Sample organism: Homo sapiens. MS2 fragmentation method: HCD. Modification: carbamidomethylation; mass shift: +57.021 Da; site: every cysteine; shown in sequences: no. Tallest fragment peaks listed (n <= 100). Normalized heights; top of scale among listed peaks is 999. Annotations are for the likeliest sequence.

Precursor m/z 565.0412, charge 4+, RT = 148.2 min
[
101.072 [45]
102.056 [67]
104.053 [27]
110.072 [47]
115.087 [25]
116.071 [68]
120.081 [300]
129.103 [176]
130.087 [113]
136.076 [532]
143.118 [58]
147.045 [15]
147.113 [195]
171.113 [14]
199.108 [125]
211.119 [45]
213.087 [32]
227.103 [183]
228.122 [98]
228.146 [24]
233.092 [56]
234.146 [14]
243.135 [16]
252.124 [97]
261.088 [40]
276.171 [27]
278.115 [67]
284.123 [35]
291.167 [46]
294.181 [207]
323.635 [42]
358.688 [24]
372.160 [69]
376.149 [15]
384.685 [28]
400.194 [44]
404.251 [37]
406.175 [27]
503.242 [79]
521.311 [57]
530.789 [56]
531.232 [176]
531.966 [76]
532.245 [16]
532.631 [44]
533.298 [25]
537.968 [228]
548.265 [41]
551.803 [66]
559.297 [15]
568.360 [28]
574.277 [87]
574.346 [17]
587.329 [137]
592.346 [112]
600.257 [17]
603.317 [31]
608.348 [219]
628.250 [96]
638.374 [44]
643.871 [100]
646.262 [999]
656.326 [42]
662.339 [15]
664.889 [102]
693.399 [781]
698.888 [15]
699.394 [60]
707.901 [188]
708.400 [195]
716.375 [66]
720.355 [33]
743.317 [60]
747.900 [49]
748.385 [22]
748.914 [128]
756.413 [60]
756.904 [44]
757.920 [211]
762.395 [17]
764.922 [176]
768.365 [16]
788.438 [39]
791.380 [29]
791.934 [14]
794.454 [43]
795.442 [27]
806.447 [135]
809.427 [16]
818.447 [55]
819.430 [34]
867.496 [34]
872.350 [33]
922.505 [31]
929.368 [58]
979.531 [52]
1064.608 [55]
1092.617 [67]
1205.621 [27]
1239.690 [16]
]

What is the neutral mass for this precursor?
The calculation (m/z − 1.00728) × 4 returns 2256.136 Da.

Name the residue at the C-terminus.
K (lysine).

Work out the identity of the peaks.
101.07 -> Q immonium, 102.06 -> E immonium, 104.05 -> M immonium, 120.08 -> F immonium, 129.10 -> y1-H2O, 130.09 -> y1-NH3, 143.12 -> int. GL-CO, 147.11 -> y1, 171.11 -> int. GL, 199.11 -> int. PE-CO, 211.12 -> b2-NH3, 213.09 -> int. DP, 227.10 -> int. PE, 228.15 -> b2, 276.17 -> y2-H2O, 284.12 -> int. PEG, 294.18 -> y2, 323.64 -> b6++, 372.16 -> b7++, 400.19 -> b4, 503.24 -> a5, 521.31 -> y5, 531.23 -> b5, 537.97 -> y15+++, 551.80 -> y10++, 592.35 -> y6, 608.35 -> y11++, 628.25 -> b6-H2O, 646.26 -> b6, 656.33 -> b12++, 664.89 -> y12++, 693.40 -> y13++, 720.36 -> b13++, 743.32 -> b7, 748.91 -> y14-H2O++, 757.92 -> y14++, 806.45 -> y15++, 818.45 -> y8, 872.35 -> b8, 929.37 -> b9

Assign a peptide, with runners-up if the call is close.
ARDGMDPEGLLRQPEAGGIFK
Match confidence: almost certain, 99%

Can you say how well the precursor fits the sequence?
Theory gives m/z 565.0403; the error is then +1.6 ppm.

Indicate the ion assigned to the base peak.
m/z: 646.262 | Ion: b6 | Description: the first 6 residues (ARDGMD), charge 1+

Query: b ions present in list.
b2, b4, b5, b6, b7, b8, b9, b12 and b13.

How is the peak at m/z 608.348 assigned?
The ion y11++ gives the peak at m/z 608.348; it corresponds to the last 11 residues (LRQPEAGGIFK), charge 2+.